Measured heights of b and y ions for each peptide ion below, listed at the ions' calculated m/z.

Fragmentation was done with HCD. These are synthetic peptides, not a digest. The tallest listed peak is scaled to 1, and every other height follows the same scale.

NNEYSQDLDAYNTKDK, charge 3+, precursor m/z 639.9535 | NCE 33
147.113: 0.22 = y1
229.093: 0.96 = b2
262.140: 0.41 = y2
303.166: 0.03 = y5 2+
358.136: 0.64 = b3
384.698: 0.12 = y6 2+
390.235: 0.29 = y3
420.217: 0.26 = y7 2+
477.730: 0.15 = y8 2+
491.282: 0.41 = y4
521.199: 0.11 = b4
534.272: 0.16 = y9 2+
591.786: 0.25 = y10 2+
605.325: 0.73 = y5
608.231: 0.04 = b5
655.815: 0.18 = y11 2+
699.331: 0.78 = y12 2+
736.290: 0.02 = b6
768.389: 0.66 = y6
780.862: 0.32 = y13 2+
839.426: 0.73 = y7
845.384: 0.10 = y14 2+
851.317: 0.09 = b7
902.405: 0.03 = y15 2+
954.453: 1.00 = y8
1067.537: 0.37 = y9
1182.564: 0.51 = y10
1310.622: 0.07 = y11
1397.654: 0.15 = y12

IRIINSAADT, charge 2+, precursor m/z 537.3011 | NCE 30
120.066: 0.55 = y1
235.092: 0.66 = y2
270.192: 0.10 = b2
305.705: 0.02 = b5 2+
306.130: 0.05 = y3
349.221: 0.14 = b6 2+
377.167: 0.02 = y4
383.277: 0.08 = b3
384.740: 0.09 = b7 2+
420.259: 0.03 = b8 2+
464.199: 0.02 = y5
477.772: 0.06 = b9 2+
496.361: 0.27 = b4
578.242: 0.01 = y6
610.404: 0.26 = b5
691.326: 0.03 = y7
697.436: 0.34 = b6
768.473: 0.74 = b7
839.510: 1.00 = b8
954.537: 0.54 = b9
960.511: 0.01 = y9

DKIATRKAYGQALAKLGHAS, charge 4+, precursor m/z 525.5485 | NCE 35
106.050: 0.46 = y1
177.087: 0.41 = y2
186.087: 0.10 = y4 2+
242.629: 0.02 = y5 2+
244.129: 0.86 = b2
306.677: 0.12 = y6 2+
314.146: 0.22 = y3
342.195: 0.16 = y7 2+
343.203: 0.05 = b6 2+
357.213: 0.44 = b3
371.167: 0.27 = y4
398.737: 0.15 = y8 2+
405.888: 0.14 = y12 3+
407.251: 0.04 = b7 2+
411.563: 0.05 = b11 3+
428.250: 0.05 = b4
429.567: 0.16 = y13 3+
434.256: 0.11 = y9 2+
435.242: 0.10 = b12 3+
442.769: 0.09 = b8 2+
472.265: 0.04 = y14 3+
472.937: 0.04 = b13 3+
484.251: 0.39 = y5
498.285: 0.08 = y10 2+
524.301: 0.09 = b9 2+
526.796: 0.08 = y11 2+
529.298: 0.04 = b5
552.812: 0.05 = b10 2+
557.981: 0.10 = y16 3+
581.660: 0.83 = y17 3+
608.328: 0.11 = y12 2+
612.346: 0.34 = y6
616.841: 0.16 = b11 2+
619.355: 1.00 = y18 3+
641.702: 0.32 = b18 3+
643.846: 0.15 = y13 2+
652.359: 0.50 = b12 2+
665.381: 0.18 = b19 3+
683.383: 0.56 = y7
685.399: 0.06 = b6
708.902: 0.09 = b13 2+
744.420: 0.05 = b14 2+
796.468: 0.15 = y8
836.468: 0.02 = y16 2+
867.505: 0.11 = y9
871.987: 0.02 = y17 2+

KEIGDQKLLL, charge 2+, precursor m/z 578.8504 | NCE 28
132.102: 0.04 = y1
245.186: 0.36 = y2
258.145: 0.08 = b2
358.270: 0.03 = y3
371.229: 0.19 = b3
400.219: 0.05 = b7 2+
428.250: 0.04 = b4
456.761: 0.58 = b8 2+
486.365: 0.06 = y4
513.303: 1.00 = b9 2+
543.277: 0.21 = b5
614.424: 0.10 = y5
671.336: 0.13 = b6
729.451: 0.03 = y6
786.472: 0.16 = y7
799.431: 0.33 = b7
899.556: 0.28 = y8
912.515: 0.40 = b8
1025.599: 0.05 = b9
1028.599: 0.17 = y9

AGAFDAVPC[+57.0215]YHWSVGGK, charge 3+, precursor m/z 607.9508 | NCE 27
129.066: 0.10 = b2
147.113: 0.01 = y1
200.103: 0.16 = b3
261.156: 0.03 = y3
347.171: 0.02 = b4
447.256: 0.02 = y5
462.198: 0.05 = b5
533.235: 0.02 = b6
547.248: 0.02 = y9 2+
595.774: 1.00 = y10 2+
633.336: 0.03 = y6
645.308: 0.16 = y11 2+
680.827: 0.11 = y12 2+
738.340: 0.27 = y13 2+
770.394: 0.03 = y7
811.875: 0.11 = y14 2+
847.393: 0.02 = y15 2+
875.904: 0.02 = y16 2+
933.458: 0.02 = y8
1093.488: 0.02 = y9
1190.541: 0.24 = y10

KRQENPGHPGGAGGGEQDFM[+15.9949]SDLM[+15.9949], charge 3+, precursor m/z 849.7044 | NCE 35
166.053: 1.00 = y1
279.137: 0.43 = y2
285.203: 0.03 = b2
394.164: 0.04 = y3
474.244: 0.23 = b8 2+
481.196: 0.07 = y4
542.305: 0.07 = b4
551.281: 0.03 = b10 2+
579.792: 0.03 = b11 2+
615.310: 0.12 = b12 2+
628.232: 0.02 = y5
643.821: 0.05 = b13 2+
656.347: 0.22 = b5
672.332: 0.07 = b14 2+
700.843: 0.12 = b15 2+
765.364: 0.26 = b16 2+
810.422: 0.13 = b7
829.393: 0.19 = b17 2+
886.907: 0.67 = b18 2+
947.481: 0.61 = b8
960.441: 0.25 = b19 2+
1033.958: 0.04 = b20 2+
1101.555: 0.03 = b10
1134.988: 0.10 = b22 2+
1229.613: 0.02 = b12

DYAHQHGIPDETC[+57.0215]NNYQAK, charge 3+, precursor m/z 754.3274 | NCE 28
147.113: 0.11 = y1
218.150: 0.14 = y2
279.098: 0.07 = b2
346.208: 0.07 = y3
376.659: 0.05 = b6 2+
405.170: 0.42 = b7 2+
449.198: 0.03 = y7 2+
461.712: 0.28 = b8 2+
487.194: 0.04 = b4
509.272: 0.06 = y4
564.243: 0.02 = y9 2+
567.752: 0.10 = b10 2+
615.252: 0.12 = b5
623.315: 0.04 = y5
632.273: 0.10 = b11 2+
670.283: 1.00 = y11 2+
682.797: 0.06 = b12 2+
737.358: 0.14 = y6
752.311: 0.08 = b6
809.333: 0.30 = b7
876.855: 0.06 = b15 2+
897.388: 0.21 = y7
922.417: 0.76 = b8
956.424: 0.07 = y16 2+
991.942: 0.06 = y17 2+
998.436: 0.16 = y8
1127.479: 0.09 = y9
1242.505: 0.07 = y10
1339.558: 0.12 = y11

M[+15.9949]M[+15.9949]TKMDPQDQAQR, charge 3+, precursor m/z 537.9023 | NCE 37
175.119: 0.24 = y1
295.078: 0.16 = b2
303.178: 0.11 = y2
374.215: 0.32 = y3
385.648: 0.04 = b6 2+
396.126: 0.05 = b3
421.709: 0.29 = y7 2+
434.174: 0.01 = b7 2+
498.203: 0.01 = b8 2+
502.273: 0.59 = y4
524.221: 0.05 = b4
608.791: 0.01 = y10 2+
617.300: 1.00 = y5
655.261: 0.06 = b5
745.359: 0.32 = y6
770.288: 0.22 = b6
842.411: 0.44 = y7
957.438: 0.05 = y8
1088.479: 0.04 = y9

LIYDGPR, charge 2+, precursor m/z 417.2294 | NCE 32
175.119: 0.08 = y1
227.175: 0.09 = b2
272.172: 0.02 = y2
329.193: 1.00 = y3
444.220: 0.13 = y4
607.283: 0.86 = y5
720.367: 0.12 = y6

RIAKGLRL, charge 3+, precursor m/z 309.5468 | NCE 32
132.102: 0.04 = y1
263.677: 0.03 = b5 2+
270.192: 0.43 = b2
288.203: 0.23 = y2
341.230: 0.37 = b3
401.287: 0.12 = y3
458.309: 1.00 = y4
469.325: 0.03 = b4
526.346: 0.02 = b5
586.404: 0.09 = y5
657.441: 0.04 = y6

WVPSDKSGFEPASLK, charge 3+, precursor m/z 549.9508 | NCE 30
147.113: 0.06 = y1
258.163: 0.61 = y5 2+
260.197: 0.03 = y2
286.155: 0.12 = b2
347.229: 0.03 = y3
429.211: 0.01 = b8 2+
515.319: 0.12 = y5
532.293: 0.03 = y10 2+
589.806: 0.04 = y11 2+
633.322: 0.12 = y12 2+
644.361: 0.03 = y6
681.849: 1.00 = y13 2+
731.383: 0.04 = y14 2+
791.430: 0.02 = y7
935.483: 0.12 = y9
1063.578: 0.02 = y10
1178.605: 0.01 = y11
1265.637: 0.02 = y12